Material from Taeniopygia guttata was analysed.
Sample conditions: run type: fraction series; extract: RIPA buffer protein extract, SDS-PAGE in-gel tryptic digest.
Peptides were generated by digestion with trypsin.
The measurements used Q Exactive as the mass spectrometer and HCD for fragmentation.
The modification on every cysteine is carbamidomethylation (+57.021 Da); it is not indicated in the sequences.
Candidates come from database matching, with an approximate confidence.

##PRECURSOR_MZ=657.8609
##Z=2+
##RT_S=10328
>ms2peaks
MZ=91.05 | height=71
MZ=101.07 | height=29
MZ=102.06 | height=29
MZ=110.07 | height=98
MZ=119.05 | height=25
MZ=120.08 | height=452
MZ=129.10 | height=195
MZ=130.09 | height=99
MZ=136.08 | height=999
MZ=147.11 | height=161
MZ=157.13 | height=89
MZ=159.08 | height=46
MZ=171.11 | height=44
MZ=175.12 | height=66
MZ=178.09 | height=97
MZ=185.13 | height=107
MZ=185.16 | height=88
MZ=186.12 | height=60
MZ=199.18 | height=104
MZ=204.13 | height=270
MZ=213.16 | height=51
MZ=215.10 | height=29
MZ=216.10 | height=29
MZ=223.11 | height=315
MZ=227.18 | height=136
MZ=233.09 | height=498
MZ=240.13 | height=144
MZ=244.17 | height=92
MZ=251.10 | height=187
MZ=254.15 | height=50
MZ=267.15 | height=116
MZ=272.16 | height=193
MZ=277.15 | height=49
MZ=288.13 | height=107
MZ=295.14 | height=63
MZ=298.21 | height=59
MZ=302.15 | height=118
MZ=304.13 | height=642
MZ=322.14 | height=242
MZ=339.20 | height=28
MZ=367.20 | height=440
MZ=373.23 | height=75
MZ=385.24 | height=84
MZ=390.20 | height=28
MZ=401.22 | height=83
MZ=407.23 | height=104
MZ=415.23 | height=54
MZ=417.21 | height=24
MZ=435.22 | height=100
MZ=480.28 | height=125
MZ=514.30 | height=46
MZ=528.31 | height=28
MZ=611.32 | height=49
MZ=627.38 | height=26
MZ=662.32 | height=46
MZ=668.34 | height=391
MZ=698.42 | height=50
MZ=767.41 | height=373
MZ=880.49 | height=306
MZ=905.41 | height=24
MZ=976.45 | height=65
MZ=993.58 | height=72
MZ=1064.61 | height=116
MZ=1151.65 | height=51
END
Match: YSALLVGMIYGK
P(correct): 99%
Mass error: +1.4 ppm; Intensity explained: 79%; Cleavages seen: 11 of 11; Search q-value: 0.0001; Precursor neutral mass: 1313.707 Da; Residues whose order the peaks leave open: none
Labelled peaks: 147.11 -> y1, 204.13 -> y2, 367.20 -> y3, 480.28 -> y4, 611.32 -> y5, 668.34 -> y6, 767.41 -> y7, 880.49 -> y8, 993.58 -> y9, 1064.61 -> y10, 1151.65 -> y11, 251.10 -> b2, 322.14 -> b3, 435.22 -> b4, 129.10 -> y1-H2O, 130.09 -> y1-NH3, 186.12 -> y2-H2O, 233.09 -> b2-H2O, 304.13 -> b3-H2O, 417.21 -> b4-H2O, 223.11 -> a2, 407.23 -> a4, 157.13 -> int(AL-CO), 159.08 -> int(SA), 185.13 -> int(AL), 185.16 -> int(LV-CO), 199.18 -> int(LL-CO), 213.16 -> int(LV), 227.18 -> int(LL), 254.15 -> int(SAL-H2O), 272.16 -> int(SAL), 277.15 -> int(IY), 288.13 -> int(VGM), 298.21 -> int(ALL), 302.15 -> int(GMI), 385.24 -> int(SALL), 401.22 -> int(LVGM), 136.08 -> imm(Y)